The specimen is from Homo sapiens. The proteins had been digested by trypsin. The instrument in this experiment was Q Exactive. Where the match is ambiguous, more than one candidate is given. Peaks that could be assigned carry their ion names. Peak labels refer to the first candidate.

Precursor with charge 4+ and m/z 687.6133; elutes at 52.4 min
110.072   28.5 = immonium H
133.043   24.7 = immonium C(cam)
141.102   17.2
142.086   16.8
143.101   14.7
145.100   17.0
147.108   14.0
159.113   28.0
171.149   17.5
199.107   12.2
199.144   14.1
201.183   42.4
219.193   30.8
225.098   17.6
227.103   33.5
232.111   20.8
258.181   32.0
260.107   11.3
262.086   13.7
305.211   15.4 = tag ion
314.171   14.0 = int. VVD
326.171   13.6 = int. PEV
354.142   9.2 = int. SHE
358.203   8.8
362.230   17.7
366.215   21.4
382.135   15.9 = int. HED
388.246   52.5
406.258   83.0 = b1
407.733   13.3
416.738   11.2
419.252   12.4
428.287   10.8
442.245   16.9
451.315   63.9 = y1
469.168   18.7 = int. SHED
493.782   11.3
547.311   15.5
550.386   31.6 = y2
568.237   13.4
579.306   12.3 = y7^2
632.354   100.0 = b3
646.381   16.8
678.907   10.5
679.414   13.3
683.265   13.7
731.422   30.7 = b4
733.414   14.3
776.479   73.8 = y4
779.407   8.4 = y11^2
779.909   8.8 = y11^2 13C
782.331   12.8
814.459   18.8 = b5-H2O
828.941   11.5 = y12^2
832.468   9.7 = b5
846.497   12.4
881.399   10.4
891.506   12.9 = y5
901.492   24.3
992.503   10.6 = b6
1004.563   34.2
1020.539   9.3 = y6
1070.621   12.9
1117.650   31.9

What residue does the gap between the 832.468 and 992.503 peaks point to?
Gap: 160.035 | Match: cysteine (C) with carbamidomethylation | Residue mass: 160.031

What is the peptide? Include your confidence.
[iTRAQ8plex]-TPEVTC[Carbamidomethyl]VVVDVSHEDPEVK[iTRAQ8plex]
Conf.: 99%
Alternative assignments: nothing close

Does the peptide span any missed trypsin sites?
None were missed.

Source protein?
Immunoglobulin gamma-1 heavy chain (P0DOX5), residues 258 to 276 (shared; other genes: 1).

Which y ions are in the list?
y1, y2, y4, y5, y6, y7, y11 and y12.

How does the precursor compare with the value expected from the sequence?
The calculated m/z is 687.6150, so the error is -2.5 ppm.